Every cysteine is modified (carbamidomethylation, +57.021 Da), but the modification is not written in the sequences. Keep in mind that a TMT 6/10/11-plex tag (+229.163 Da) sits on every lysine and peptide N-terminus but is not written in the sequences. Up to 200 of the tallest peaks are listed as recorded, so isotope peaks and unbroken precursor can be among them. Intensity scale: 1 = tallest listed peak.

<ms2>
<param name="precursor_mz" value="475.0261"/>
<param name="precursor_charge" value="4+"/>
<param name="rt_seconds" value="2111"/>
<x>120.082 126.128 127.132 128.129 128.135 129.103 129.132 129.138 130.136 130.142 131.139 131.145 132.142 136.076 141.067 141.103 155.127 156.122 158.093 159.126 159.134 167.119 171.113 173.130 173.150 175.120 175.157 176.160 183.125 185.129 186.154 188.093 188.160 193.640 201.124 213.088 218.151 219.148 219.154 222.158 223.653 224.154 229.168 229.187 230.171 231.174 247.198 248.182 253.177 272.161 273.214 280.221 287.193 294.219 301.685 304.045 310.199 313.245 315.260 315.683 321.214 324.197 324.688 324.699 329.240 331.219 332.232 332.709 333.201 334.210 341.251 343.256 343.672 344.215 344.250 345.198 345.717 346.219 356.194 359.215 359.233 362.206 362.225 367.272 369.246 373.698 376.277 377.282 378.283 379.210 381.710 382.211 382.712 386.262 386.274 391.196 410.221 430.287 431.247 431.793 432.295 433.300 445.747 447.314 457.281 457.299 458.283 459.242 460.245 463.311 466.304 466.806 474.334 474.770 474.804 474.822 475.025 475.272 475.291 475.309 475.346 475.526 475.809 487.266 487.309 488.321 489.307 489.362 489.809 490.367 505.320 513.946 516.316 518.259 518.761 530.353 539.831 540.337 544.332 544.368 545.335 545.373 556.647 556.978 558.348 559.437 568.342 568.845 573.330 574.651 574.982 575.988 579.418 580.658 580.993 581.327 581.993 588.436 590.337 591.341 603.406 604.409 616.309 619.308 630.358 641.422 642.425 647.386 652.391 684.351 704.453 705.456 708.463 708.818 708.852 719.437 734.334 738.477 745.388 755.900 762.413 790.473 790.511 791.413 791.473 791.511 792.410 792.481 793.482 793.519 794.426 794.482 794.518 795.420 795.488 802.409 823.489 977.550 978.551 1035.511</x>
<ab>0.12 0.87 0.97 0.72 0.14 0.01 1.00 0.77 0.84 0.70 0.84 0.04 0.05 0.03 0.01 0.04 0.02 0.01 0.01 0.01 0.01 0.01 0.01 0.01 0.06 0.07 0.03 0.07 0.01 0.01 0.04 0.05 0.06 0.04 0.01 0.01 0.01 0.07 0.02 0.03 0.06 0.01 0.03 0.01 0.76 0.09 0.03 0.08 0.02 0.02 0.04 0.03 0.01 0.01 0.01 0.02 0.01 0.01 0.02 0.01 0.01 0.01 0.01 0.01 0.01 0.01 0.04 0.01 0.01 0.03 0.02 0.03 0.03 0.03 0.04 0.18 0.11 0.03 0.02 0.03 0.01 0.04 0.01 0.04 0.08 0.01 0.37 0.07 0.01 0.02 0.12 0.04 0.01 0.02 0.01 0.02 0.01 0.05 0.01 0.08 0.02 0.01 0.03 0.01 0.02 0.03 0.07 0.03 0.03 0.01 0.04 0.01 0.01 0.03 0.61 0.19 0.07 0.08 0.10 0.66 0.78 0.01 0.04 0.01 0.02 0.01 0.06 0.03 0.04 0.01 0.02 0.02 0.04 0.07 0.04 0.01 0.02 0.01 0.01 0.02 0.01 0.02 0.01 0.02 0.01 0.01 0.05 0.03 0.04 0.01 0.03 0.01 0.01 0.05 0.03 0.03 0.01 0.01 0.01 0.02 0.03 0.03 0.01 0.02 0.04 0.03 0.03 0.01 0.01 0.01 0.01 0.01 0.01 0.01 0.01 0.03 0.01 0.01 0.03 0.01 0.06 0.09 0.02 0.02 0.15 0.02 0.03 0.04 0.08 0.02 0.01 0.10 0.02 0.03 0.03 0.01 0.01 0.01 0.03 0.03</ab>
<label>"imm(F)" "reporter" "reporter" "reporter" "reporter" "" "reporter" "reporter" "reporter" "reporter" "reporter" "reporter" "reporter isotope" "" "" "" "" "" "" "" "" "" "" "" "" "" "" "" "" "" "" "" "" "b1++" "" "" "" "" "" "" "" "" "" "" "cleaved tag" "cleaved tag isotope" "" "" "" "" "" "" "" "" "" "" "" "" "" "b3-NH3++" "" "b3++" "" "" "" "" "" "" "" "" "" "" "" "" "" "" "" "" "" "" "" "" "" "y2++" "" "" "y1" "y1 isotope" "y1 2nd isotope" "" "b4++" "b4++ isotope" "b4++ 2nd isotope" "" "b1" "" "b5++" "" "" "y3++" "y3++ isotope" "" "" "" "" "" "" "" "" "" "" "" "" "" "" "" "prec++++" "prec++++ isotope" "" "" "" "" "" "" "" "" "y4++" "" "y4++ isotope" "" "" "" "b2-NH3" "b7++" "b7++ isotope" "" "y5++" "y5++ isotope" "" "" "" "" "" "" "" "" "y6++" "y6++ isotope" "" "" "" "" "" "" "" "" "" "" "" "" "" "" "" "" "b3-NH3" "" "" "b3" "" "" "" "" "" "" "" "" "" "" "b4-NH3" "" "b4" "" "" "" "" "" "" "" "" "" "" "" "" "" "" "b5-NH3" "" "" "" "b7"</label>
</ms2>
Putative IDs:
* RFNDGTDEKK | 99%
PTMs: only the fixed ones; Backbone bonds with an ion: 8 of 9; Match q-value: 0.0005; Protein match: ATP synthase F(1) complex subunit alpha, mitochondrial (Atp5f1a, Q03265); Location: 231-240; Protein's organism: Mus musculus

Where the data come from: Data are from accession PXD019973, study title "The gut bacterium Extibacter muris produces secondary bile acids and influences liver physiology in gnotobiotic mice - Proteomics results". Sample species: Mus musculus. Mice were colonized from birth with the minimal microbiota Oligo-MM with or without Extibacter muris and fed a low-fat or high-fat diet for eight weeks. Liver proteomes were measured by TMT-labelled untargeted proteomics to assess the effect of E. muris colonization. Recorded for this sample: material: liver. Proteolysis: trypsin. Which instrument? Q Exactive HF.